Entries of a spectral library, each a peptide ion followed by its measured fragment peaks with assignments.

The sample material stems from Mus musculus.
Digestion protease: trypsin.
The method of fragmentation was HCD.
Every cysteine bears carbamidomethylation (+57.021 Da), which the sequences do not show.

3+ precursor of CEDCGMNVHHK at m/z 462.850
peak_mz 102.0014 rel 12.8; peak_mz 102.0555 rel 14.0 assignment Imm-E; peak_mz 104.0534 rel 47.3 assignment Imm-M
peak_mz 110.0718 rel 100.0 assignment Imm-H; peak_mz 113.0714 rel 12.9; peak_mz 116.0169 rel 35.3
peak_mz 129.1025 rel 51.5 assignment y1-H2O; peak_mz 130.0866 rel 29.2 assignment y1-NH3; peak_mz 133.0433 rel 75.4 assignment a1
peak_mz 133.0610 rel 32.0; peak_mz 144.0116 rel 14.1; peak_mz 147.1130 rel 28.1 assignment y1
peak_mz 156.0770 rel 19.8; peak_mz 161.0382 rel 12.3; peak_mz 171.0766 rel 10.5
peak_mz 199.0539 rel 36.7; peak_mz 199.0716 rel 15.7; peak_mz 218.0597 rel 11.9 assignment CG internal
peak_mz 227.0489 rel 12.4; peak_mz 242.0774 rel 14.4; peak_mz 258.0990 rel 15.9
peak_mz 262.0858 rel 34.4 assignment a2; peak_mz 266.1614 rel 43.5 assignment y2-H2O; peak_mz 273.0543 rel 13.5
peak_mz 275.1253 rel 50.0 assignment HH internal; peak_mz 284.1720 rel 53.1 assignment y2; peak_mz 290.0805 rel 17.0 assignment b2
peak_mz 333.0866 rel 13.3 assignment DCG internal; peak_mz 333.1671 rel 10.2; peak_mz 351.1782 rel 15.3 assignment NVH internal
peak_mz 359.0288 rel 13.8; peak_mz 387.0972 rel 12.9 assignment b3-H2O; peak_mz 405.1073 rel 15.3 assignment b3
peak_mz 421.2309 rel 31.2 assignment y3; peak_mz 444.1187 rel 10.2; peak_mz 520.2996 rel 12.5 assignment y4
peak_mz 539.2399 rel 9.5; peak_mz 617.3160 rel 10.8 assignment y5-NH3; peak_mz 634.3424 rel 20.3 assignment y5
peak_mz 822.4051 rel 16.6 assignment y7
Confidence in the match: near certain

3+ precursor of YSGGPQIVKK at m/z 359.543
peak_mz 101.0715 rel 4.6 assignment Imm-Q; peak_mz 115.0870 rel 6.2; peak_mz 117.0663 rel 2.9 assignment SG-CO internal
peak_mz 119.0495 rel 11.5; peak_mz 120.0811 rel 4.1; peak_mz 127.0869 rel 5.1 assignment GP-CO internal
peak_mz 129.1025 rel 68.4 assignment y1-H2O; peak_mz 130.0865 rel 14.8 assignment y1-NH3; peak_mz 136.0758 rel 100.0 assignment Imm-Y
peak_mz 143.1181 rel 15.3; peak_mz 145.0610 rel 6.6 assignment SG internal; peak_mz 147.0442 rel 2.8
peak_mz 147.1130 rel 21.4 assignment y1; peak_mz 155.0816 rel 3.5 assignment GP internal; peak_mz 178.0865 rel 7.2
peak_mz 183.1131 rel 2.9; peak_mz 193.0975 rel 2.7; peak_mz 200.1397 rel 7.3
peak_mz 218.1503 rel 5.1; peak_mz 223.1080 rel 9.4 assignment a2; peak_mz 226.1188 rel 13.4 assignment PQ internal
peak_mz 228.1709 rel 6.8 assignment VK internal; peak_mz 254.1502 rel 2.4; peak_mz 257.1974 rel 3.5 assignment y2-H2O
peak_mz 262.1399 rel 5.4; peak_mz 275.2081 rel 11.2 assignment y2; peak_mz 283.1396 rel 2.6 assignment GPQ internal
peak_mz 339.2030 rel 3.9 assignment PQI internal; peak_mz 339.2216 rel 3.9; peak_mz 356.7396 rel 7.5 assignment y6++
peak_mz 365.1455 rel 3.2 assignment b4; peak_mz 374.2763 rel 6.5 assignment y3; peak_mz 385.2502 rel 4.2 assignment y7++
peak_mz 413.7611 rel 2.8 assignment y8++; peak_mz 487.3606 rel 7.3 assignment y4; peak_mz 490.3067 rel 4.1
peak_mz 598.3921 rel 4.3 assignment y5-NH3; peak_mz 615.4191 rel 3.4 assignment y5; peak_mz 677.3186 rel 4.0
peak_mz 712.4729 rel 3.0 assignment y6
Confidence in the match: near certain

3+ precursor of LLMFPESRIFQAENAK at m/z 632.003
peak_mz 104.0530 rel 19.6 assignment Imm-M; peak_mz 120.0808 rel 29.3 assignment Imm-F; peak_mz 128.1053 rel 4.2
peak_mz 129.1021 rel 32.0 assignment y1-H2O; peak_mz 130.0860 rel 20.6 assignment y1-NH3; peak_mz 131.0703 rel 4.1
peak_mz 133.0857 rel 22.1; peak_mz 134.2074 rel 4.7; peak_mz 147.1125 rel 44.8 assignment y1
peak_mz 165.2768 rel 4.0; peak_mz 169.1324 rel 5.9; peak_mz 199.1799 rel 100.0 assignment a2
peak_mz 200.1381 rel 4.3 assignment y2-H2O; peak_mz 206.0994 rel 5.6; peak_mz 217.1354 rel 13.9
peak_mz 218.1496 rel 26.6 assignment y2; peak_mz 226.0818 rel 5.6; peak_mz 227.1749 rel 75.2 assignment b2
peak_mz 251.1212 rel 36.6; peak_mz 313.1927 rel 5.1; peak_mz 315.1660 rel 7.5 assignment y3-NH3
peak_mz 332.1928 rel 7.5 assignment y3; peak_mz 358.2158 rel 4.8 assignment b3; peak_mz 530.2667 rel 4.4
peak_mz 532.2719 rel 4.8 assignment y5; peak_mz 646.8295 rel 5.0 assignment y11++; peak_mz 674.5595 rel 3.9
peak_mz 686.8489 rel 5.0 assignment y12-NH3++; peak_mz 695.3581 rel 33.3 assignment y12++; peak_mz 768.8914 rel 19.3 assignment y13++
peak_mz 824.2343 rel 4.6; peak_mz 834.4163 rel 14.8 assignment y14++; peak_mz 858.4416 rel 4.9
peak_mz 1030.5194 rel 5.3; peak_mz 1058.5131 rel 5.7; peak_mz 1059.5192 rel 6.5
peak_mz 1136.5511 rel 5.8; peak_mz 1336.6594 rel 4.3; peak_mz 1762.7327 rel 4.4
peak_mz 1798.8400 rel 4.4
Confidence in the match: near certain